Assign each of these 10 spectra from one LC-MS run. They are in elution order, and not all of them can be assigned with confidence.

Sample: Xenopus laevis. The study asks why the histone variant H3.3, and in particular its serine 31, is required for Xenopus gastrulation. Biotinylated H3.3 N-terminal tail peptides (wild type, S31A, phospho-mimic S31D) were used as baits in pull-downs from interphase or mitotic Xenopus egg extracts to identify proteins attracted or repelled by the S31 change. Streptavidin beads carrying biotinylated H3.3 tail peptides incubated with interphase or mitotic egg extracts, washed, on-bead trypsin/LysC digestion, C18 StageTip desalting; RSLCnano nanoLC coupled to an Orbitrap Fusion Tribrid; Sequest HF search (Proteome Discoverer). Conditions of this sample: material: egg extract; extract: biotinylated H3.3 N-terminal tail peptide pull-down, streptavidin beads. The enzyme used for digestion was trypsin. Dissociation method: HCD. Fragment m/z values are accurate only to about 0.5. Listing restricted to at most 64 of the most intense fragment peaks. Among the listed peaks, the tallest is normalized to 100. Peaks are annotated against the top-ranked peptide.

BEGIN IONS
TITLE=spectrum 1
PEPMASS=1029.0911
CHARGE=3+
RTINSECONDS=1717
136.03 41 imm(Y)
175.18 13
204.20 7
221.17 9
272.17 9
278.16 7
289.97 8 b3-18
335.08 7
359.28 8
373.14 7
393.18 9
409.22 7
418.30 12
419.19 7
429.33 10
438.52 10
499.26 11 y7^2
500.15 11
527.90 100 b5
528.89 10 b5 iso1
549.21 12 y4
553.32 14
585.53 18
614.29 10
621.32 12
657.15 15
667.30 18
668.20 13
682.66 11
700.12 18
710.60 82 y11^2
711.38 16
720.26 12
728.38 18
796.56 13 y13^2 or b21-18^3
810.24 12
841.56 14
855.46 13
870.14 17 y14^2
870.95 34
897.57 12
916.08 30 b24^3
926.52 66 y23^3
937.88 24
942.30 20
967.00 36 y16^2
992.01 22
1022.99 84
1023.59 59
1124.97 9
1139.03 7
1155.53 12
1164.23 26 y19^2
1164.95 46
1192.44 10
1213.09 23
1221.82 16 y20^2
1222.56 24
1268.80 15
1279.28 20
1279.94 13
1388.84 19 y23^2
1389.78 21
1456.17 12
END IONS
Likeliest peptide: SGYGYNDHEQGHFGDSYDGRYENPYR as its M+2 isotope (leaning, 70%) or SGYGYN[+0.9840]DHEQGHFGDSYDGRYENPYR as its M+1 isotope (doubtful, 20%) or SGYGYNDHEQ[+0.9840]GHFGDSYDGRYENPYR as its M+1 isotope (doubtful, 10%)
A deamidated peptide is hard to tell from a heavier isotope of the unmodified one.
Neutral mass: 3084.251 Da (M+2 peak)

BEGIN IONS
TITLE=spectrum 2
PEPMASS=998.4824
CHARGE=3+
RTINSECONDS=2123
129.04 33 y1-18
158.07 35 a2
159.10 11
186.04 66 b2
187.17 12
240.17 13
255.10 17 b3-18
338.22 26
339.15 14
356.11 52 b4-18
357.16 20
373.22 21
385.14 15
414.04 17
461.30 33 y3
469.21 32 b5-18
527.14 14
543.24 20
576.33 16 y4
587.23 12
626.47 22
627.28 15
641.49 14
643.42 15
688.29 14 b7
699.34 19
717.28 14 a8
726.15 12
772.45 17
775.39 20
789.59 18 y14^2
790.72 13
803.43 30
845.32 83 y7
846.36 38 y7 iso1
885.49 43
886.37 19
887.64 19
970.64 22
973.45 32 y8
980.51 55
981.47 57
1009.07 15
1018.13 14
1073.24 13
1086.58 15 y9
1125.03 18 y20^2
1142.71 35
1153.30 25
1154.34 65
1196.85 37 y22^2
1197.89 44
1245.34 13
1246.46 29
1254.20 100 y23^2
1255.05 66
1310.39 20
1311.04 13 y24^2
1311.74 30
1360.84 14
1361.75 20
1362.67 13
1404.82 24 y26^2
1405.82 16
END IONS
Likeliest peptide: NASTINSGSQQQAQ[+0.9840]SMSSVIKPGDDWKK (doubtful, 25%) or NASTINSGSQQ[+0.9840]QAQSMSSVIKPGDDWKK (doubtful, 20%) or NASTINSGSQQQ[+0.9840]AQSMSSVIKPGDDWKK (doubtful, 20%) or NASTINSGSQ[+0.9840]QQAQSMSSVIKPGDDWKK (doubtful, 15%) or something else (doubtful, 20%)
The fragments leave the site open.
Neutral mass: 2992.425 Da

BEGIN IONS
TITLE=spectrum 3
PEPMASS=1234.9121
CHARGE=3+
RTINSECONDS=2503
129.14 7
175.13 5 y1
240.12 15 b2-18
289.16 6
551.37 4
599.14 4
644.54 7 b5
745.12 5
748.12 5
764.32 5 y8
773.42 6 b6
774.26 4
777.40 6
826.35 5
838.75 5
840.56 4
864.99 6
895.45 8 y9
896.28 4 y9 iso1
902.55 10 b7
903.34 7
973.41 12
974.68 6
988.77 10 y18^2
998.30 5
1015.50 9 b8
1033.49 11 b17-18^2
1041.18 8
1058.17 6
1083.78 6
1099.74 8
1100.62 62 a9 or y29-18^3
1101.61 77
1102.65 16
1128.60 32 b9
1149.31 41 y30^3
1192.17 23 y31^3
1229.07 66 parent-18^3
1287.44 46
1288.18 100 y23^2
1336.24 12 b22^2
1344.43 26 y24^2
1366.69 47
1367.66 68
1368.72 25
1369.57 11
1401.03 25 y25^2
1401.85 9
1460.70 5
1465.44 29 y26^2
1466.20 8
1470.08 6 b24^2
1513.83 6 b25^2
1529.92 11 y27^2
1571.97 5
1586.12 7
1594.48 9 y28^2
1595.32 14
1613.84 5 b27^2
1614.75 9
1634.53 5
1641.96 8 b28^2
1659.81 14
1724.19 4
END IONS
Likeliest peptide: KEKEEEELLPESERPEMLSEQ[+0.9840]EHMSISGSSAR (tentative, 60%) or KEKEEEELLPESERPEMLSEQEHMSISGSSAR as its M+1 isotope (doubtful, 5%) or something else (doubtful, 35%)
Neutral mass: 3701.714 Da

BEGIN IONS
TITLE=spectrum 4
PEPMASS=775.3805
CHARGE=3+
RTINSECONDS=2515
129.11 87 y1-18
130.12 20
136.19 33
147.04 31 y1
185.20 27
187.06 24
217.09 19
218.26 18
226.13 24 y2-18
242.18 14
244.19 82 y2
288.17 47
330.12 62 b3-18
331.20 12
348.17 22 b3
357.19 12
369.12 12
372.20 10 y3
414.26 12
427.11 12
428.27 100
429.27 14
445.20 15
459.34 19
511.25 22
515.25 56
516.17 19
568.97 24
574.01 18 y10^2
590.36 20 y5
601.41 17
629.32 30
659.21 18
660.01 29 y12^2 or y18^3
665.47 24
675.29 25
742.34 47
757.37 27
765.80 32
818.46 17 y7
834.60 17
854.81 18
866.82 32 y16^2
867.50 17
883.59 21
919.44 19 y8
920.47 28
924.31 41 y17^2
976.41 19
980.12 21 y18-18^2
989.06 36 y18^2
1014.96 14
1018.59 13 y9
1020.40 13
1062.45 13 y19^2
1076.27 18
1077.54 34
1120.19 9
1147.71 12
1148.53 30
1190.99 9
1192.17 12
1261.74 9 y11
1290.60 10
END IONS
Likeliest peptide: EAM[+15.9949]EDGEIDGN[+0.9840]KVTLDFAKPK (tentative, 60%) or EAM[+15.9949]EDGEIDGNKVTLDFAKPK as its M+1 isotope (doubtful, 30%)
A deamidated peptide is hard to tell from a heavier isotope of the unmodified one.
Neutral mass: 2323.120 Da

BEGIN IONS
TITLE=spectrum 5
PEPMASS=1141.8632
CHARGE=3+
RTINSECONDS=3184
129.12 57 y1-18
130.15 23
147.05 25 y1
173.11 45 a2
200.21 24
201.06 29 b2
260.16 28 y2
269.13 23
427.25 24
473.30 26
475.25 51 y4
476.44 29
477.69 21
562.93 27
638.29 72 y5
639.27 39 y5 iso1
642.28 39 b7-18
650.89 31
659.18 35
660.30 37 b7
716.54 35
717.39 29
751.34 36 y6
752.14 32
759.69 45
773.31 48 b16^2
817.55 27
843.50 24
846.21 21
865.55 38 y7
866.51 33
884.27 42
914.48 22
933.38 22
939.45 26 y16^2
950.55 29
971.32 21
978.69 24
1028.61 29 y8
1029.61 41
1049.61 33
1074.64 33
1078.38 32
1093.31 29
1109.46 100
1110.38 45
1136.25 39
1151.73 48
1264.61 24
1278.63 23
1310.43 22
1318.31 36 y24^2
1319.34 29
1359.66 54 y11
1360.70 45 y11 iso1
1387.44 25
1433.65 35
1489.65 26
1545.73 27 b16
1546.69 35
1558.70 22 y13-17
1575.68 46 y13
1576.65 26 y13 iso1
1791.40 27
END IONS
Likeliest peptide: SLDGSEAKPSTSTGNISSQSESEDYNLYSQLK as its M+1 isotope (fairly confident, 85%) or something else (doubtful, 15%)
Neutral mass: 3422.568 Da (M+1 peak)
Residues the ladder does not order: S1-L2, D3-A7, P9-I16, S17-Q19, S20-E21, S22-D24, S29-Q30

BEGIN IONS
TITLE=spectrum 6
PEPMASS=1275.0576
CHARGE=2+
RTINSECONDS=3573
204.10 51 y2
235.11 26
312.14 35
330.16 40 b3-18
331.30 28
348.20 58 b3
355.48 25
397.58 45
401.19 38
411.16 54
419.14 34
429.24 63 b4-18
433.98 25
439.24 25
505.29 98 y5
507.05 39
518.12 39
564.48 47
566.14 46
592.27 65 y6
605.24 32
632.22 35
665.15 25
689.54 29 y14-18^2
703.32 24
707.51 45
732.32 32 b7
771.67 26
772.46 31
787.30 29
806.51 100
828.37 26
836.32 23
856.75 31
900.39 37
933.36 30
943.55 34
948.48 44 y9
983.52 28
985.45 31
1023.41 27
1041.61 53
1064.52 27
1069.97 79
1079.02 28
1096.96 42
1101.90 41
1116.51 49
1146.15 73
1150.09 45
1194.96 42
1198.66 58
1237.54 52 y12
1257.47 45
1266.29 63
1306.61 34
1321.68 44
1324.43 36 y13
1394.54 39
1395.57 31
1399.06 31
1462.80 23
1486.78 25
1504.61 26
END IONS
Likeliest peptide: EMSVLGDSGYNASSSDLQDSSVDGK as its M+1 isotope (fairly confident, 90%)
Neutral mass: 2548.101 Da (M+1 peak)
Residues the ladder does not order: E1-S3, V4-D7, S8-A12, S14-D16, L17-D19, S21-D23, G24-K25

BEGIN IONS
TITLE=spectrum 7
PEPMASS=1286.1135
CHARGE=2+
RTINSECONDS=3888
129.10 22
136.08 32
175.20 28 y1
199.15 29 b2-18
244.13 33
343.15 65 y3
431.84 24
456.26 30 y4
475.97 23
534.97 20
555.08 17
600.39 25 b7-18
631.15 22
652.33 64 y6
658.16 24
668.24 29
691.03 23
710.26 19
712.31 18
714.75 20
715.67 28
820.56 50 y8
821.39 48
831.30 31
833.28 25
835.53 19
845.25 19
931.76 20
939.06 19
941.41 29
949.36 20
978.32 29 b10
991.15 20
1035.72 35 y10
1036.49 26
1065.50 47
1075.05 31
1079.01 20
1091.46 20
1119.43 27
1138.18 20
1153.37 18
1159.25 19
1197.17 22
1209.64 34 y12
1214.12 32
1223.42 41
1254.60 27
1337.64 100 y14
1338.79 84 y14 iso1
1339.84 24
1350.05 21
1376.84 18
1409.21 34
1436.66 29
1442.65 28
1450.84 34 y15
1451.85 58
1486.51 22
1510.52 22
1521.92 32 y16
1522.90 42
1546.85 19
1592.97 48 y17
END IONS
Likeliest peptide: ESSADGADNMAALGASSSQPAPVLPAR as its M+1 isotope (fairly confident, 90%)
Neutral mass: 2570.212 Da (M+1 peak)
Residues the ladder does not order: E1-M10, G14-A15, S18-Q19, P20-A21, P22-V23, P25-A26

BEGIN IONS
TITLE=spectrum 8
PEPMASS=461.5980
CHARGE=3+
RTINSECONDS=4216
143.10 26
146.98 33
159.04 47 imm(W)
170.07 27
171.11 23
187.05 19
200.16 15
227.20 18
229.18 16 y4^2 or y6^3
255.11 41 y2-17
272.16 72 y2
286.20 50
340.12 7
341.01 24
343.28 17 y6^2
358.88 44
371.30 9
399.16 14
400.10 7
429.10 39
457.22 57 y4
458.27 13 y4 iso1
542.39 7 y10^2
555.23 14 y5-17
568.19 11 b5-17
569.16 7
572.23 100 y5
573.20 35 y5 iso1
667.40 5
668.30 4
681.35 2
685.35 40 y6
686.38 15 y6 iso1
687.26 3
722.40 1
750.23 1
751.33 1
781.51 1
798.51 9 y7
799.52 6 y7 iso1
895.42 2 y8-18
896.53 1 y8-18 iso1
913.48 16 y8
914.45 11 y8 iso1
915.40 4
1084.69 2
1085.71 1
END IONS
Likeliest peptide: WIGLDLLN[+0.9840]GKPR (fairly confident, 90%)
Neutral mass: 1381.772 Da
Residues the ladder does not order: W1-I2, G3-L4, G9-K10, P11-R12

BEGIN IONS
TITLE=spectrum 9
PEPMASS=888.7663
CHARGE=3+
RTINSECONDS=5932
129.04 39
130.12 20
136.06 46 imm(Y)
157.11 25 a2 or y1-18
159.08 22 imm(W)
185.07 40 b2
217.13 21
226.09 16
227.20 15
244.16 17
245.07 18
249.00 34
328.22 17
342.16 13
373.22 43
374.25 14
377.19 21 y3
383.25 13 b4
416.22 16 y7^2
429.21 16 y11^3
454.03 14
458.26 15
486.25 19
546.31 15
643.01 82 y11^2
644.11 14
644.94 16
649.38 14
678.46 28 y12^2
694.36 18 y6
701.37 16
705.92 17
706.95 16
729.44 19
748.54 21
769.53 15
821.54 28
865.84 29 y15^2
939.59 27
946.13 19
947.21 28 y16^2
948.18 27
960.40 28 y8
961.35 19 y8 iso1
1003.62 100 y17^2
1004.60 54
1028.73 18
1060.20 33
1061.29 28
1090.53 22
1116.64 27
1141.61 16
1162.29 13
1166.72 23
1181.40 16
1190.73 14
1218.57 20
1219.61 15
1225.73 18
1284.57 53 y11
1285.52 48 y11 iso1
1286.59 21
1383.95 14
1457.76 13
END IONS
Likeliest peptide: IATPFQLYSWTAPQVEHAMDCVR as its M+1 isotope (fairly confident, 95%)
Neutral mass: 2663.277 Da (M+1 peak)
Residues the ladder does not order: I1-A2, T3-P4, F5-Q6, S9-T11, P13-V15, A18-D20, C21-R23

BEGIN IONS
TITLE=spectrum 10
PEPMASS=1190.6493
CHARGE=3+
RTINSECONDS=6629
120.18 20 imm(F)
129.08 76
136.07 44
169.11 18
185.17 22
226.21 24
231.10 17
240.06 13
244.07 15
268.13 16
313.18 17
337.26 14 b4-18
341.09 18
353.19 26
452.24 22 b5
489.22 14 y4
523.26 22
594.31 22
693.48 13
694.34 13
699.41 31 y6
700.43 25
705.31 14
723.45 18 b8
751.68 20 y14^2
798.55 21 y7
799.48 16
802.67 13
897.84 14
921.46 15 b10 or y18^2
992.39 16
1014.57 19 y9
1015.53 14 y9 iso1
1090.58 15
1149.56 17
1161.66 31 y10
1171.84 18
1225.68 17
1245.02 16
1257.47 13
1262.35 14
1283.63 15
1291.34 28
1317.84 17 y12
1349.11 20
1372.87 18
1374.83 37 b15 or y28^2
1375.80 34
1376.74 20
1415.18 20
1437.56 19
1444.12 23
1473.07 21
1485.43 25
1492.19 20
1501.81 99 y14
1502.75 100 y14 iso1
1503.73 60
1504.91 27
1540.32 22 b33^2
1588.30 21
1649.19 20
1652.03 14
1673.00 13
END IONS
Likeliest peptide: SAPVPVTAPTPAVSVPSPAVAAVPSGVFTDVPISNIR as its M+2 isotope (fairly confident, 90%)
Neutral mass: 3568.926 Da (M+2 peak)
Residues the ladder does not order: S1-P5, V6-A8, P9-V23, P24-S25, G26-V27, T29-D30, P32-I33, S34-R37